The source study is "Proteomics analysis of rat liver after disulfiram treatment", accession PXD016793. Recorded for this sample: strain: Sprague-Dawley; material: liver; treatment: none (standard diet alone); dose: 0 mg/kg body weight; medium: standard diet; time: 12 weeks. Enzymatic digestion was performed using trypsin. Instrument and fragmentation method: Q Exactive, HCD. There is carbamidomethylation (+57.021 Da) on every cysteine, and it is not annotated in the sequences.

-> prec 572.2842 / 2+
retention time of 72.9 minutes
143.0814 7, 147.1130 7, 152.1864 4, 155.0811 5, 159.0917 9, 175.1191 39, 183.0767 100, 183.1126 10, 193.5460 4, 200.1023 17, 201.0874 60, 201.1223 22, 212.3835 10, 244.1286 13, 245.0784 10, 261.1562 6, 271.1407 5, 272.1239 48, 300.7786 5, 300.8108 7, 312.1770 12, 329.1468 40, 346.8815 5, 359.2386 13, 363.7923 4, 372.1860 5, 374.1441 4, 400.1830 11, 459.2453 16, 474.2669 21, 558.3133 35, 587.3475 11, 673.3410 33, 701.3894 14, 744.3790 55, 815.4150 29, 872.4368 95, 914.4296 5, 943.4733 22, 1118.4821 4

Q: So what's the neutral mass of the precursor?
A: 1142.554 Da, which is the difference m/z − 1.00728 multiplied by 2.

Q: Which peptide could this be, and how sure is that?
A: [+42.0106]-SAAGAADVFHR
Conf.: 90%

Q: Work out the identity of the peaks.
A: 175.1191 -> y1; 312.1770 -> y2; 459.2453 -> y3; 558.3133 -> y4; 673.3410 -> y5; 744.3790 -> y6; 815.4150 -> y7; 872.4368 -> y8; 943.4733 -> y9; 201.0874 -> b2; 272.1239 -> b3; 329.1468 -> b4; 400.1830 -> b5; 183.0767 -> b2-H2O; 244.1286 -> a3; 372.1860 -> a5; 143.0814 -> int(AA); 200.1023 -> int(AAG); 271.1407 -> int(AAGA)